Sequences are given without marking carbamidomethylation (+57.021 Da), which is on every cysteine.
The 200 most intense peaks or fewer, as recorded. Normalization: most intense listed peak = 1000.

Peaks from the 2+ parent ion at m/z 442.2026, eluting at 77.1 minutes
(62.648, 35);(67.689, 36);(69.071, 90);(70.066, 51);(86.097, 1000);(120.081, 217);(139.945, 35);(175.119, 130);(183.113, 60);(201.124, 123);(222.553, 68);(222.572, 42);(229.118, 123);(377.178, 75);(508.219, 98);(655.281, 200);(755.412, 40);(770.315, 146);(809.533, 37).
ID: IDFMSDR (confidence 0.99)
Formula: C37H58N10O13S
Theoretical neutral mass: 882.3906 Da
Precursor error: +0.1 ppm
Matched intensity: 81%
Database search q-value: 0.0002
Organism: Leishmania tarentolae
Precursor neutral mass: 882.391 Da
Residues whose order the peaks leave open: S5-D6
Explained peaks: 86.097: immonium L/I | 120.081: immonium F | 655.281: y5 | 770.315: y6 | 175.119: y1 | 229.118: b2 | 201.124: a2 | 508.219: y4 | 377.178: y3

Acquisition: The study's record names Leishmania tarentolae and Trypanosoma cruzi cruzi. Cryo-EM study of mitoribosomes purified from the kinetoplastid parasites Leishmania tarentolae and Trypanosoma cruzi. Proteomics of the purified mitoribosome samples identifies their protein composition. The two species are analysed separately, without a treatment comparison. Digest: trypsin. The mass spectrometer was Q Exactive.